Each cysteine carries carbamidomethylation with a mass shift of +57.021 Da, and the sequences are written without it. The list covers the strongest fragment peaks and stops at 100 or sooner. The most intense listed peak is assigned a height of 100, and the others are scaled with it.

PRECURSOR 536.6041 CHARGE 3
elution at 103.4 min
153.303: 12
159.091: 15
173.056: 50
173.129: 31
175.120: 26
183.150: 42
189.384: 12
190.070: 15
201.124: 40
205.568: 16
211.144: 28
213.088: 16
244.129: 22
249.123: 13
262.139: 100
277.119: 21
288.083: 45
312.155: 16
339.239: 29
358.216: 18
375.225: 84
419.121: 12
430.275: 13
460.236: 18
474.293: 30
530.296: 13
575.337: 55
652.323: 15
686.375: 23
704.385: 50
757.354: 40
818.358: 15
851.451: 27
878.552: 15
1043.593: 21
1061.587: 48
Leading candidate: DGDMKPLFETVLDK - very high
PTMs: none
Elemental formula: C71H114N16O24S
Calculated mass: 1606.7913 Da
Precursor error: -0.5 ppm
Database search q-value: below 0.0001
Source protein: Large ribosomal subunit assembly factor BipA (bipA, Q1LLS3)
Position in protein: 180-193
Organism: Cupriavidus metallidurans
Order taken from the database: D1-G2, P6-L7, D13-K14
Peak assignments:
173.06  b2
173.13  internal TV-CO
183.15  internal PL-CO
201.12  internal TV
211.14  internal PL
244.13  y2-H2O
249.12  internal FE-CO
262.14  y2
277.12  internal FE
288.08  b3
339.24  internal KPL
375.23  y3
419.12  b4
474.29  y4
575.34  y5
686.38  y6-H2O
704.39  y6
757.35  b7
851.45  y7
1061.59  y9

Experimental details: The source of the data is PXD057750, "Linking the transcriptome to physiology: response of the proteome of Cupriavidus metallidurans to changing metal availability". The sample under study is from Cupriavidus metallidurans CH34. The sample: medium: Tris-buffered mineral salt medium with sodium gluconate. Enzymatic digestion was performed using trypsin. Spectra from Orbitrap Exploris 480, fragmentation method HCD.